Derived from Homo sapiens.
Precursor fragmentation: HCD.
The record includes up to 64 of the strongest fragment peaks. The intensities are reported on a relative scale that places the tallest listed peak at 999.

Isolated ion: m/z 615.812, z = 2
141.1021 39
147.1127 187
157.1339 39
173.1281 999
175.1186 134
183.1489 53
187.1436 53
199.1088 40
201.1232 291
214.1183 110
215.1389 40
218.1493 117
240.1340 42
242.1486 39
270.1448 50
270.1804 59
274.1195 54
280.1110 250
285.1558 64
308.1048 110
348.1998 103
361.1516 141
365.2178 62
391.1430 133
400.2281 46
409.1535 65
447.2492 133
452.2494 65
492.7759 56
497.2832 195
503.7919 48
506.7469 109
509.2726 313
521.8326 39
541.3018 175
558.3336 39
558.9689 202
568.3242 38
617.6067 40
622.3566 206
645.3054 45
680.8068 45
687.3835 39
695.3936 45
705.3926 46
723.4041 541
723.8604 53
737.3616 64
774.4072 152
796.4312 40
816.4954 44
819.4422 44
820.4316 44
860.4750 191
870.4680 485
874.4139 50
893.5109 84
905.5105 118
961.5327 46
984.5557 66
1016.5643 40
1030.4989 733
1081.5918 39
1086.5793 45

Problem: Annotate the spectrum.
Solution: y1+ at 147.1127, a2+ at 173.1281, internal-TL-CO at 187.1436, b2+ at 201.1232, internal-TL at 215.1389, y2+ at 218.1493, internal-IC(cam) at 274.1195, internal-C(cam)F-CO at 280.1110, internal-C(cam)F at 308.1048, b3+ at 361.1516, y3+ at 365.2178, internal-C(cam)FT-H2O at 391.1430, internal-C(cam)FT at 409.1535, y4+ at 452.2494, y9-H2O++ at 506.7469, y5+ at 509.2726, y6+ at 622.3566, y7-H2O+ at 705.3926, y7+ at 723.4041, y8+ at 870.4680, y9+ at 1030.4989

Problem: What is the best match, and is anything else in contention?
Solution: SIC(cam)FTLGSFAK 99%

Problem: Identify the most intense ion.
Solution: m/z 173.1281 is assigned as a2+, that is, the first 2 residues (SI), charge 1+, minus CO.

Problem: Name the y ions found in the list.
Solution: y1, y2, y3, y4, y5, y6, y7, y8 and y9.

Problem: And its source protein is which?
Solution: 116 kDa U5 small nuclear ribonucleoprotein component (EFTUD2, Q15029), residues 315 to 325.